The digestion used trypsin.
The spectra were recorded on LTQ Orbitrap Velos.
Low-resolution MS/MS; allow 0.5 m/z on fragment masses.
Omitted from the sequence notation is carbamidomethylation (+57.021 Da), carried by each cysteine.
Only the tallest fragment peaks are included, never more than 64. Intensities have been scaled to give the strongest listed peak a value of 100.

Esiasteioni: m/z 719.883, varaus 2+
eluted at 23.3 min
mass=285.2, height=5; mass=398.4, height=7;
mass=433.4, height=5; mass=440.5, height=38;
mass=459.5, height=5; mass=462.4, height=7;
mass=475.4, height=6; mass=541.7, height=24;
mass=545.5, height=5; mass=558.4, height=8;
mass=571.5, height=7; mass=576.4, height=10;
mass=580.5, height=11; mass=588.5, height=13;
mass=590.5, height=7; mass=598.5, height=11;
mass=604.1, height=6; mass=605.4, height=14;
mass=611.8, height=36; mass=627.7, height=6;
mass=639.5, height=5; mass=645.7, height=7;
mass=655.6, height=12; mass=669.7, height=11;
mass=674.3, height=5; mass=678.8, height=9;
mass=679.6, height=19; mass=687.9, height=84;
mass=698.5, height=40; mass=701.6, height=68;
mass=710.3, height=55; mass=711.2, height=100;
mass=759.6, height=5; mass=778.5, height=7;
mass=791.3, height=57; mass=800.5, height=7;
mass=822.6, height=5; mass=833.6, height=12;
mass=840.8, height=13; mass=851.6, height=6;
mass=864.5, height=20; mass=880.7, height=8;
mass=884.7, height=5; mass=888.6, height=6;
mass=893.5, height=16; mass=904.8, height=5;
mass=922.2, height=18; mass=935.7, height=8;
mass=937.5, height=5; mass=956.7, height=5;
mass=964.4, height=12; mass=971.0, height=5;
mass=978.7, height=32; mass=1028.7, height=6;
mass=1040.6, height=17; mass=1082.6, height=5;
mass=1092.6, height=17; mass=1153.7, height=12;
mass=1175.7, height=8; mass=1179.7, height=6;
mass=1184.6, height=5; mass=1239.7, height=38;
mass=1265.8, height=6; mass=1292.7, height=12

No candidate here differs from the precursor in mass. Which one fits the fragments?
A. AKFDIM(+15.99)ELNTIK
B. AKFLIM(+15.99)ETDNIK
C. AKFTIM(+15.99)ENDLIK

A - AKFDIM(+15.99)ELNTIK.

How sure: confident, 99%
Matched peaks: 475.4 (y4); 588.5 (y5); 864.5 (y7); 1092.6 (y9); 1239.7 (y10); 462.4 (b4); 851.6 (b7); 1179.7 (b10); 1292.7 (b11); 571.5 (y5-NH3); 558.4 (b5-NH3); 833.6 (b7-H2O); 711.2 (prec-H2O 2+)